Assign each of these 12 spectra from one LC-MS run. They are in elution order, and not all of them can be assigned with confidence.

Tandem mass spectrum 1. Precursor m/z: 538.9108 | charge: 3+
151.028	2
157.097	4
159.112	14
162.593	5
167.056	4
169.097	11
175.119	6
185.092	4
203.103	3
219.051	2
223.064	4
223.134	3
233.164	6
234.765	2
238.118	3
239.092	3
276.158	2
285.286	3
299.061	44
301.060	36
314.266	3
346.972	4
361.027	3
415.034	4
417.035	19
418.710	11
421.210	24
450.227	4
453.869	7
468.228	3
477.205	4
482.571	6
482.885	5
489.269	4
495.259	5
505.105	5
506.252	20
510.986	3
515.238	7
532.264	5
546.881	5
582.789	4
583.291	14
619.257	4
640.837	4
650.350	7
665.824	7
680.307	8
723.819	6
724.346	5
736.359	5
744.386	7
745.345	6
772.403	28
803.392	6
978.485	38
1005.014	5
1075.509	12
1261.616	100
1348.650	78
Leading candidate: APSPWHS[Phospho]PTEGGRR (0.95)
Explained intensity: 53%
Fragment assignments: 1261.616 y11-98, 1348.650 y12-98, 978.485 y9-98, 772.403 y7, 421.210 y8-98^2, 506.252 prec-98^3, 169.097 b2, 680.307 y11^2, 453.869 y11^3, 175.119 y1, 723.819 y12^2, 745.345 b7-98, 582.789 y10-98^2, 157.097 internal PS-28, 185.092 internal PS, 223.134 y4^2, 238.118 b3-18

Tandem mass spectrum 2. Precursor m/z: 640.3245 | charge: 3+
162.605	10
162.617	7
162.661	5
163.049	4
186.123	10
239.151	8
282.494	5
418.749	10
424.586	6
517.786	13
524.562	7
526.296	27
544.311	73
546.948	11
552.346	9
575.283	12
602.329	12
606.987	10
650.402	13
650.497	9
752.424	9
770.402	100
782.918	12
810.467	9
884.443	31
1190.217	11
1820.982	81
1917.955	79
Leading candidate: unidentified

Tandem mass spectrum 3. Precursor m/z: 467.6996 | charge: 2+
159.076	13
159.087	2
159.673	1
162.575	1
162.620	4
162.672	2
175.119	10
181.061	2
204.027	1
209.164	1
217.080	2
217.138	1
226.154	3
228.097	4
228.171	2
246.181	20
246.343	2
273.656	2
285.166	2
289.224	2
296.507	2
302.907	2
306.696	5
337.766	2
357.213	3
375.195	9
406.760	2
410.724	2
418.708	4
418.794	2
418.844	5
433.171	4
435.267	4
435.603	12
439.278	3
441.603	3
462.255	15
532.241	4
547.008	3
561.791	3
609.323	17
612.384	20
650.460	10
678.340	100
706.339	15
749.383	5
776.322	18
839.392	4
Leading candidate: SAS[Phospho]FSEVK (0.90)
Explained intensity: 60%
Fragment assignments: 678.340 y6-98, 246.181 y2, 776.322 y6, 609.323 y5, 462.255 y4, 159.076 b2, 375.195 y7-98^2, 749.383 y7-98, 418.708 prec-98^2, 228.097 b3-98, 357.213 y3-18, 217.080 internal SE, 228.171 y2-18

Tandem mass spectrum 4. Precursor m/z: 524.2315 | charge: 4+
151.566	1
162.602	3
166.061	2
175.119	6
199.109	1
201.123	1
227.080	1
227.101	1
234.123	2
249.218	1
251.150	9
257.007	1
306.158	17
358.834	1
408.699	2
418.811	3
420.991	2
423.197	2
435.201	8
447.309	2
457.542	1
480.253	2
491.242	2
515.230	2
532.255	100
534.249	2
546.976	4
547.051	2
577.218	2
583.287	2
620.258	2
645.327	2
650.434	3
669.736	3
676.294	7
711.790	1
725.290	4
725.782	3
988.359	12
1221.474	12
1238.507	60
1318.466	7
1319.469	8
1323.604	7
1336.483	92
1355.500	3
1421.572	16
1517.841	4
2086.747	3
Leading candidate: NPDGSEAPWC[Carbamidomethyl]FTSLPEMR (0.90)
Explained intensity: 32%
Fragment assignments: 532.255 y4, 306.158 y2, 435.201 y3, 175.119 y1, 645.327 y5, 515.230 y4-17, 408.699 y7-17^2

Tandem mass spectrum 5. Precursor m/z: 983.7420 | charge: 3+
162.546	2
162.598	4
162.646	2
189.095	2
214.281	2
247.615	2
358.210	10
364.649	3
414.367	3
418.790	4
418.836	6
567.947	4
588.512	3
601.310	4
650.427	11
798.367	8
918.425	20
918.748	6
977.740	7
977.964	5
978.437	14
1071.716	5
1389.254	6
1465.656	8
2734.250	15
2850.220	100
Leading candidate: unassigned

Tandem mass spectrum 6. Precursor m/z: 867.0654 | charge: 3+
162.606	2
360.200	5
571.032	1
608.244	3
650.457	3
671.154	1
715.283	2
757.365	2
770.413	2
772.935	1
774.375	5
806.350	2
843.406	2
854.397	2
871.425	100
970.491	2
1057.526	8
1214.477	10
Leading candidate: not identified

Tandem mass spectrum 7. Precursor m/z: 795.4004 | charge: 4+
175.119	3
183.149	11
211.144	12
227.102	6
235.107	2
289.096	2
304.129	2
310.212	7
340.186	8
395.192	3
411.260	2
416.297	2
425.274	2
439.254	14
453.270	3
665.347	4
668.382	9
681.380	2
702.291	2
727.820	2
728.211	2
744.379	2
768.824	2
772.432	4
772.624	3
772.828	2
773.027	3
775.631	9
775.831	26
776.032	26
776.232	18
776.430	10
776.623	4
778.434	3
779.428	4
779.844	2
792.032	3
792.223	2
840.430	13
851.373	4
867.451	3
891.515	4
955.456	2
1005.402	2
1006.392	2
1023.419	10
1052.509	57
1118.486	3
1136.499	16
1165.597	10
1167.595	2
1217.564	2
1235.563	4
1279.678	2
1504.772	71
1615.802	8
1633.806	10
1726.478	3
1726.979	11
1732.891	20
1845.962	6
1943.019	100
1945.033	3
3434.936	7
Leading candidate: none found

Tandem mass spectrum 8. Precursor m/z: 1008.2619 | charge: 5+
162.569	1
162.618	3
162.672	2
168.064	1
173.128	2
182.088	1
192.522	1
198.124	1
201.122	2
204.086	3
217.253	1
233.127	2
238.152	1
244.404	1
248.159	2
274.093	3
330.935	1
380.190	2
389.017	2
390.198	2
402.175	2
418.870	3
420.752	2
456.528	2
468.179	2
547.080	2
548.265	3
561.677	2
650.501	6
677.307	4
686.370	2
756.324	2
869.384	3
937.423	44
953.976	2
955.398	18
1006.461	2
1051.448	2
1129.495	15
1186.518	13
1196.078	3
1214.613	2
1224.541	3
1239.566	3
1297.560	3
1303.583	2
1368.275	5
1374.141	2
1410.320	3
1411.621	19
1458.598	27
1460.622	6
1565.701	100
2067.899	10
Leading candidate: unassigned

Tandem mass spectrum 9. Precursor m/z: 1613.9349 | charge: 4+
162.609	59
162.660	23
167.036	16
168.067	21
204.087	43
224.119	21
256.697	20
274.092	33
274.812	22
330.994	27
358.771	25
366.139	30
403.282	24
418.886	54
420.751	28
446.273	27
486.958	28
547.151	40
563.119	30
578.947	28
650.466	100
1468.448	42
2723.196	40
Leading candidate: no reliable match

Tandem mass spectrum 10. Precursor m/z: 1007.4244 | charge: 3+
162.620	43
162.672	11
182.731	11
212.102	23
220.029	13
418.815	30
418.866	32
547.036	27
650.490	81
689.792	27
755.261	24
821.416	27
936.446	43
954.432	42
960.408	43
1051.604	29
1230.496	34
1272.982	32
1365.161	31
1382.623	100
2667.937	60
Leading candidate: MRPMSNDAGSS[Phospho]NPNVSDLMDEFIQER (0.30) or MRPMSNDAGS[Phospho]SNPNVSDLMDEFIQER (0.25) or MRPMS[Phospho]NDAGSSNPNVSDLMDEFIQER (0.05) or anything else (0.40)
Too few site-determining ions to place the modification firmly.
Fragment assignments, taking the likeliest candidate: 1382.623 y11, 960.408 b9, 936.446 y7, 1230.496 b12-98, 821.416 y6

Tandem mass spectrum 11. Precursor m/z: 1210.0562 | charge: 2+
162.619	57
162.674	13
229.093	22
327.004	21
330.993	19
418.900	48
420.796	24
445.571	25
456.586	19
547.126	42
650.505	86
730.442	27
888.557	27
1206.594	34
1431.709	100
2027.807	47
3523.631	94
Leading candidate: NNWELSDEPETLDDILISC[Carbamidomethyl]R (0.50) or anything else (0.50)
Fragment assignments: 1431.709 y12, 229.093 b2

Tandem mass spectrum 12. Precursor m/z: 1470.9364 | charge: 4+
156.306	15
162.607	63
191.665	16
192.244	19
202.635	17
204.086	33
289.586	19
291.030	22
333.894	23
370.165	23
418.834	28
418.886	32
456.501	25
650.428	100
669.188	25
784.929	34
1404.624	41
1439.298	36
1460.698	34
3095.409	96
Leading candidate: not identified

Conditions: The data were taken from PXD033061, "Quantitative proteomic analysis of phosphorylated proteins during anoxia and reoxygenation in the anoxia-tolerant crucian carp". This one is from Carassius carassius. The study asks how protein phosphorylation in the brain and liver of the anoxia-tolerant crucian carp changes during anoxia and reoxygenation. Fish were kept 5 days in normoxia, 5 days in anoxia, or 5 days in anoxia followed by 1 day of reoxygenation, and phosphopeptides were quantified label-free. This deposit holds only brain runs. Sample details: material: brain; extract: phosphopeptides (TiO2 enrichment). Proteins were cut into peptides with trypsin. Acquisition was done on Q Exactive.